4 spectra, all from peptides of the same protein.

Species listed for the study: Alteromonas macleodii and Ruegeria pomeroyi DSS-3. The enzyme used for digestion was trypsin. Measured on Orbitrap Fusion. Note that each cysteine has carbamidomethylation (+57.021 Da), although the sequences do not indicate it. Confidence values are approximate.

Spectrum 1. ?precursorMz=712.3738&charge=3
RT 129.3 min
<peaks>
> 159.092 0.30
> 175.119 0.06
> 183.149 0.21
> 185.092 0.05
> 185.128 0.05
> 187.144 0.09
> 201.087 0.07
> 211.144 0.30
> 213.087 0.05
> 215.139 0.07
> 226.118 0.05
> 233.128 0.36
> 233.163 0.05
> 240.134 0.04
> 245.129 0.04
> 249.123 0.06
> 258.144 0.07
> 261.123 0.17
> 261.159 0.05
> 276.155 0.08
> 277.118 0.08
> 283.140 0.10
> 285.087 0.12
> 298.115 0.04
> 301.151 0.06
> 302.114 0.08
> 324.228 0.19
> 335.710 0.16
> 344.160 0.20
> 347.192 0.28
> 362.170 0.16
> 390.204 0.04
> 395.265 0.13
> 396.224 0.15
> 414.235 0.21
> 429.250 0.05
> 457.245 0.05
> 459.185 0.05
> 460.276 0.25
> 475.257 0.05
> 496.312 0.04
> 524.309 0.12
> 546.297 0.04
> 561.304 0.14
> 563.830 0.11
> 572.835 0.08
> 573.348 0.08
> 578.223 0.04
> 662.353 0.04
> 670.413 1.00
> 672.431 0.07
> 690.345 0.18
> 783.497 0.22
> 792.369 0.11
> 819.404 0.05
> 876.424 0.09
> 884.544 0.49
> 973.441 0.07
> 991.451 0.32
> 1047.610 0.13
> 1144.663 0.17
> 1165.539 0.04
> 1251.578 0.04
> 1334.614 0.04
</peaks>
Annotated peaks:
159.092,Imm-W
183.149,internal-LP-CO
185.092,internal-DP-CO
185.128,internal-IA
187.144,internal-TL-CO
201.087,internal-AE
211.144,internal-LP
213.087,internal-DP
215.139,internal-TL
233.128,internal-PY-CO
233.163,internal-LF-CO
249.123,internal-FE-CO
258.144,y2-H2O
261.123,internal-PY
261.159,internal-LF
276.155,y2
277.118,internal-FE
283.140,b3-H2O
301.151,b3
302.114,internal-WD
324.228,internal-LPI
335.710,y6^2
344.160,internal-PYT-H2O
347.192,y3
362.170,internal-PYT
390.204,internal-LFE
395.265,internal-PIIA
396.224,b4-H2O
414.235,b4
460.276,y4
475.257,internal-PYTL
524.309,y9^2
561.304,b5
563.830,y10-H2O^2
572.835,y10^2
578.223,internal-FEWD
662.353,a6
670.413,y6
690.345,b6
783.497,y7
876.424,b7
884.544,y8
973.441,b8-H2O
991.451,b8
1047.610,y9
1144.663,y10
1251.578,b10
1334.614,b11-H2O
Putative IDs:
* GDKLFEWDPYTLPIIAEK (prob. 0.99)

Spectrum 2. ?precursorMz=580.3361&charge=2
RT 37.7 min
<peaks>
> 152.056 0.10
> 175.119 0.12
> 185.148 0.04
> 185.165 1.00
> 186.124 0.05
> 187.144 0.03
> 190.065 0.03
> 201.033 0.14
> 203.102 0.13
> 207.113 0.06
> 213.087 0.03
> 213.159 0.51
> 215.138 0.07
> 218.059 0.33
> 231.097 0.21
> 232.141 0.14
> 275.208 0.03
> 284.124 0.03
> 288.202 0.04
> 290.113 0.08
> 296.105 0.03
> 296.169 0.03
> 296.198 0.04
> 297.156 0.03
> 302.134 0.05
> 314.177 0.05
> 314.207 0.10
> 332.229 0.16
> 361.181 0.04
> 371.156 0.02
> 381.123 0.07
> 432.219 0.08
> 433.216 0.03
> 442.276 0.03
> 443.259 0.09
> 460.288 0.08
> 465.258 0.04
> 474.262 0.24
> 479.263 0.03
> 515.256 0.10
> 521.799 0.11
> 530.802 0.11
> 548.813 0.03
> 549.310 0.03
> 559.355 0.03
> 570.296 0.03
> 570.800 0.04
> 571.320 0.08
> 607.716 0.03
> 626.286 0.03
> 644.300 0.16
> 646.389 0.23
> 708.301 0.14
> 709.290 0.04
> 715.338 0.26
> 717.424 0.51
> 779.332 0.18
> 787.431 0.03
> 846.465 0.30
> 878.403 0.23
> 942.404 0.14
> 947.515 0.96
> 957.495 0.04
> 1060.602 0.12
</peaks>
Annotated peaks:
185.165,a2
186.124,internal-GK
187.144,internal-LT-CO
203.102,internal-TE-CO
213.087,internal-TE-H2O
213.159,b2
215.138,internal-LT
231.097,internal-TE
275.208,y2
284.124,internal-TEA-H2O
296.198,b3-H2O
302.134,internal-TEA
314.207,b3
332.229,y3
442.276,y4-H2O
443.259,y4-NH3
460.288,y4
465.258,y9-H2O^2
474.262,y9^2
521.799,y10-H2O^2
530.802,y10^2
559.355,y5
646.389,y6
717.424,y7
846.465,y8
947.515,y9
1060.602,y10
Putative IDs:
* VLTEASVQGKK (prob. 0.99)
Likely also present: GCYAEM[Oxidation]AEGR/2 at m/z 580.23, with y1 175.119, b2 218.059, y2 232.141, y3 361.181, b3 381.123, y4 432.219, y6 708.301, y7 779.332, y8 942.404

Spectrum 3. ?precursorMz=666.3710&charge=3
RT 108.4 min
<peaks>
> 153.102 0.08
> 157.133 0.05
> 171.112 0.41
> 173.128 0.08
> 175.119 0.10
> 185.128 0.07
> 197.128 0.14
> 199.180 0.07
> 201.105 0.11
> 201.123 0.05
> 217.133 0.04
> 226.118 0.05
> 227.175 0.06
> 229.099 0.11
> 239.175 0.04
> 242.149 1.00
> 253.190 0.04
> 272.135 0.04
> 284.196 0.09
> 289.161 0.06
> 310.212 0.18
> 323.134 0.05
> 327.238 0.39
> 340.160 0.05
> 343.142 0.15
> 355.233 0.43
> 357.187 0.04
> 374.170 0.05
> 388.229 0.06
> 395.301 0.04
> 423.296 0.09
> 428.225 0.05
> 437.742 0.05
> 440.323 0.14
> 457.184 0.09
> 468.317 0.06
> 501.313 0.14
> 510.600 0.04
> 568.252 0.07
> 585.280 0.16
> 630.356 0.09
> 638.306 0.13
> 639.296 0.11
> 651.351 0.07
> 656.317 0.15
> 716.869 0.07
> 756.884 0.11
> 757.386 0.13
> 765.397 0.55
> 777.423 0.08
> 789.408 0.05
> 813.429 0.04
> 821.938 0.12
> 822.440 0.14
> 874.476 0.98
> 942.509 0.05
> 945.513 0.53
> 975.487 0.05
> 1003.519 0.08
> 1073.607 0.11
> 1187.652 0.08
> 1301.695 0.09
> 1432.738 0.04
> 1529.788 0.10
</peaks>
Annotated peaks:
153.102,b2-H2O
157.133,internal-AL-CO
171.112,b2
175.119,y1
185.128,internal-AL
199.180,internal-LL-CO
201.105,internal-PM-CO
227.175,internal-LL
229.099,internal-PM
242.149,b3
272.135,y2-NH3
289.161,y2
327.238,a4
343.142,internal-PMN
355.233,b4
357.187,internal-NNK
374.170,internal-PFE
388.229,y3
428.225,internal-NNKA
437.742,y7^2
440.323,a5
457.184,internal-PMNN
468.317,b5
501.313,y4
585.280,internal-PMNNK
630.356,y5
651.351,y11^2
656.317,internal-PMNNKA
716.869,y12^2
756.884,y13-NH3^2
757.386,y13-NH3^2 iso1
765.397,y13^2
777.423,y6
813.429,y14-NH3^2
821.938,y14^2
822.440,y14^2 iso1
874.476,y7
942.509,y17^2
945.513,y8
1073.607,y9
1187.652,y10
1301.695,y11
1432.738,y12
1529.788,y13
Putative IDs:
* LGALLPMNNKAPFELVNR (prob. 0.99)

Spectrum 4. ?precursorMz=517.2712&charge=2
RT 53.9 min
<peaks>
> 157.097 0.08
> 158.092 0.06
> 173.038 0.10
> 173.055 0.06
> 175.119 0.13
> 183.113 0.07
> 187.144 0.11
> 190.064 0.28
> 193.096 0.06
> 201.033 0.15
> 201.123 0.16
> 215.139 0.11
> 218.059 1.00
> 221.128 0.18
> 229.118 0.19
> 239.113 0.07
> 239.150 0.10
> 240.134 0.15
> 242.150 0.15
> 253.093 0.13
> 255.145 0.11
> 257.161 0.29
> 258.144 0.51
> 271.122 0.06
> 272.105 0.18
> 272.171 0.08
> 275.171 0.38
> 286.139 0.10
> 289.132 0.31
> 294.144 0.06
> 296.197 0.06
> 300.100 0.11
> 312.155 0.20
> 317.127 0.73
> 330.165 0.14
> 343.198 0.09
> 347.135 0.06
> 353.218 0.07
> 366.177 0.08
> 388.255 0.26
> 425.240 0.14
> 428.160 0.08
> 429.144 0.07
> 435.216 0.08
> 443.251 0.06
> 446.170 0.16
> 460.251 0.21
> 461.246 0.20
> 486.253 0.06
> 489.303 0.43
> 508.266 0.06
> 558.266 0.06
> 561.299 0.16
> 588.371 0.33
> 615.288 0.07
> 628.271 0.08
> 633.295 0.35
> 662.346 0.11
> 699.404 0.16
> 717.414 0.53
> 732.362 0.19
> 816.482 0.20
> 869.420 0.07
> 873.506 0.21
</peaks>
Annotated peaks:
157.097,internal-GV
183.113,internal-VT-H2O
187.144,internal-TL-CO
190.064,a2
201.123,internal-VT
215.139,internal-TL
218.059,b2
229.118,internal-VE
242.150,internal-LQ
257.161,y2-H2O
258.144,y2-NH3
275.171,y2
286.139,internal-GVE
289.132,a3
312.155,internal-EVT-H2O
317.127,b3
330.165,internal-EVT
343.198,internal-TLQ
388.255,y3
428.160,b4-H2O
443.251,internal-EVTL
446.170,b4
489.303,y4
508.266,precursor-H2O^2
588.371,y5
628.271,b6-H2O
699.404,y6-H2O
717.414,y6
816.482,y7
869.420,b8-H2O
873.506,y8
Putative IDs:
* CGVEVTLQK (prob. 0.99)
Likely also present: TFTHAGFETTSTPR/3 at m/z 518.25, with y1 175.119, y2 272.171, y4 460.251, b5 558.266, y5 561.299, b6 615.288, y6 662.346

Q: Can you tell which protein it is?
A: DNA-directed RNA polymerase subunit beta' (rpoC, Q5LMQ6, Ruegeria pomeroyi).

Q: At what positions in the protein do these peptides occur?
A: CGVEVTLQK (90-98), LGALLPMNNKAPFELVNR (578-595), GDKLFEWDPYTLPIIAEK (1010-1027), VLTEASVQGKK (1326-1336).

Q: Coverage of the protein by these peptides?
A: The sequence coverage is 56 of 1413 residues, equal to 4%.